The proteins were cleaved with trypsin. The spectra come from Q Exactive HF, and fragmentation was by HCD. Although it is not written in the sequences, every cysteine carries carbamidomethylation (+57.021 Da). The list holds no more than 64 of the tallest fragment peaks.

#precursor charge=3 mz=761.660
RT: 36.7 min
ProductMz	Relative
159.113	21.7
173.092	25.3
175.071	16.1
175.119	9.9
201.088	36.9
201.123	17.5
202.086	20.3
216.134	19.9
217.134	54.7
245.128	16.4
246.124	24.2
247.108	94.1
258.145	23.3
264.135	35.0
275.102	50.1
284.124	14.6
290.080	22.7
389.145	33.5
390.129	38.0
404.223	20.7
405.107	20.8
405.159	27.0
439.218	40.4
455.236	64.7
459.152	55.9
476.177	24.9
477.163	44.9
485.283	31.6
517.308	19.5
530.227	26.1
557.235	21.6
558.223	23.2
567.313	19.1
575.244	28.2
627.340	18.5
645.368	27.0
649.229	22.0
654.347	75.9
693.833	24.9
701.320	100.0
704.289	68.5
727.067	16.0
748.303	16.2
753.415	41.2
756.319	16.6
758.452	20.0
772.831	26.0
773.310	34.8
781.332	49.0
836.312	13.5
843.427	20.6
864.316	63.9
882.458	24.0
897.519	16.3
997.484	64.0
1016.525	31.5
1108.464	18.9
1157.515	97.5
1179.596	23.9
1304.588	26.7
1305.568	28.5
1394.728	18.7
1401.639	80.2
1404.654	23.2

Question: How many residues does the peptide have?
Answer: It has 18 residues.

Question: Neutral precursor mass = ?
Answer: A neutral mass of 2281.958 Da follows from (m/z − 1.00728) × 3.

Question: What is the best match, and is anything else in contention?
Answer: {"QYDSVECPFCDEVSKYEK": "99%"}

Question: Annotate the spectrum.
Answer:
m/z 701.320: y11++
m/z 1157.515: y9
m/z 1401.639: y11
m/z 654.347: y5
m/z 704.289: b6-H2O
m/z 997.484: y8
m/z 864.316: b7-H2O
m/z 217.134: int(PF-CO)
m/z 275.102: b2-NH3
m/z 781.332: y12++
m/z 477.163: b4-NH3
m/z 753.415: y6
m/z 439.218: y3
m/z 390.129: b3-NH3
m/z 264.135: a2
m/z 389.145: b3-H2O
m/z 575.244: b5-H2O
m/z 405.159: int(CPF)
m/z 1304.588: y10
m/z 772.831: y12-NH3++
m/z 476.177: b4-H2O
m/z 882.458: y7
m/z 258.145: y2-H2O
m/z 290.080: int(EC)
m/z 649.229: int(PFCDE)
m/z 405.107: int(CDE)
m/z 216.134: int(SK)
m/z 567.313: y4
m/z 245.128: int(PF)
m/z 748.303: int(PFCDEV)

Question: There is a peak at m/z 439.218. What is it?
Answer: Peak m/z 439.218 -> y3: the last 3 residues (YEK), charge 1+.